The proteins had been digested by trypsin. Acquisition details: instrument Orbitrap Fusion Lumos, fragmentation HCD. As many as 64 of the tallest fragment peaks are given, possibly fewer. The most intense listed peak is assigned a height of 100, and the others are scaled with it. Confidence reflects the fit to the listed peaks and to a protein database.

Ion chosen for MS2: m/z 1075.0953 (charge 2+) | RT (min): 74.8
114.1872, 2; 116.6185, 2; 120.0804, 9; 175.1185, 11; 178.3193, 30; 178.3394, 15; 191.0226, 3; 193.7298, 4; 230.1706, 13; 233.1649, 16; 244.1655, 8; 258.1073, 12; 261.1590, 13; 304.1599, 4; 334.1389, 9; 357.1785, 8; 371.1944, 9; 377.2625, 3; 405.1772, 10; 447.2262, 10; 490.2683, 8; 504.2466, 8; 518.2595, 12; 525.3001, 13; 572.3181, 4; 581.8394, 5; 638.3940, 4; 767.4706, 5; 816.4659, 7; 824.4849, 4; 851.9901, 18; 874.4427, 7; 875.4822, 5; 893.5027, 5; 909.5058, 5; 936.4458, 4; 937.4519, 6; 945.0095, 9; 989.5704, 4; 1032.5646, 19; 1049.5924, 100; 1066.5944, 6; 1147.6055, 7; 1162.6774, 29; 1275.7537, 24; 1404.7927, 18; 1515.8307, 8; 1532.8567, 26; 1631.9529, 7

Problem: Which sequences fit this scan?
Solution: {"LFADAVQELLPQYK[TMT6plex]ER": 0.99}

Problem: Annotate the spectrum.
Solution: 120.0804 F immonium | 175.1185 y1 | 230.1706 tag ion | 233.1649 a2 | 258.1073 int QE | 261.1590 b2 | 304.1599 y2 | 334.1389 int FAD | 357.1785 int VQE | 371.1944 int QEL | 405.1772 int FADA | 447.2262 b4 | 490.2683 a5 | 518.2595 b5 | 638.3940 y8^2 | 816.4659 y11^2 | 824.4849 y4 | 851.9901 y12^2 | 874.4427 b8 | 875.4822 int PQYK[TMT6plex]E | 909.5058 y13^2 | 945.0095 y14^2 | 1032.5646 y6-NH3 | 1049.5924 y6 | 1066.5944 parent-NH3^2 | 1162.6774 y7 | 1275.7537 y8 | 1404.7927 y9 | 1515.8307 y10-NH3 | 1532.8567 y10 | 1631.9529 y11

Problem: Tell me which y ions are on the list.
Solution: y1, y2, y4, y6, y7, y8, y9, y10, y11, y12, y13 and y14.

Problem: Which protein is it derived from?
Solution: DNA replication licensing factor MCM7 (MCM7, P33993), residues 76 to 91.

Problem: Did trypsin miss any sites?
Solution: 1, C-terminal to K14.